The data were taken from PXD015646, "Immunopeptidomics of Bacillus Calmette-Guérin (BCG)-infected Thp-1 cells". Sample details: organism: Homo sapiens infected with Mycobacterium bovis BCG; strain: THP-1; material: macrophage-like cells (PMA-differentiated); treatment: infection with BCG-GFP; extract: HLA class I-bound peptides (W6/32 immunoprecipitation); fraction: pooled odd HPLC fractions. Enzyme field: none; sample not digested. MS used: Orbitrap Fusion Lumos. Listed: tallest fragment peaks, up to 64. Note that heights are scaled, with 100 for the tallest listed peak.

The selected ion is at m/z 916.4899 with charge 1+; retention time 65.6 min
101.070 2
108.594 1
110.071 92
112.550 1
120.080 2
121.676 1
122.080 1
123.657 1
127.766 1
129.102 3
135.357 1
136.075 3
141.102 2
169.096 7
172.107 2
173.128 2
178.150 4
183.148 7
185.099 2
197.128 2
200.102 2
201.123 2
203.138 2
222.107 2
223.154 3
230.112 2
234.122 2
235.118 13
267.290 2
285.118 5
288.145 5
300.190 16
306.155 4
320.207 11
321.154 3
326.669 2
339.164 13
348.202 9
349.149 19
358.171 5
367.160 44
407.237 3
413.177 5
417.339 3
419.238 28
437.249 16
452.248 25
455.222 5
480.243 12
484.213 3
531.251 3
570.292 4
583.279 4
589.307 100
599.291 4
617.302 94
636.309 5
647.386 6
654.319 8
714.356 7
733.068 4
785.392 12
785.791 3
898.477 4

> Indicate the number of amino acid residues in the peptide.
It has 9 residues.

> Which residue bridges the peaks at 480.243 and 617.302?
For a gap of 137.059, the match is histidine (H), with residue mass 137.059.

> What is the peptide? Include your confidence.
1. (pyro)-QASPLHPAL (99%)

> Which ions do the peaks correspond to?
- 101.070: immonium Q
- 110.071: immonium H
- 141.102: int(PA-CO)
- 169.096: int(PA)
- 203.138: y(2)+
- 235.118: int(HP)
- 300.190: y(3)+
- 306.155: int(HPA)
- 339.164: a(4)+
- 348.202: int(PLH)
- 349.149: b(4)-H2O+
- 367.160: b(4)+
- 419.238: y(4)-H2O+
- 437.249: y(4)+
- 452.248: a(5)+
- 480.243: b(5)+
- 589.307: a(6)+
- 599.291: b(6)-H2O+
- 617.302: b(6)+
- 647.386: y(6)+
- 714.356: b(7)+
- 785.392: b(8)+
- 898.477: parent-H2O+

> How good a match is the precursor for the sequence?
Calculated m/z: 916.4887; error: +1.3 ppm.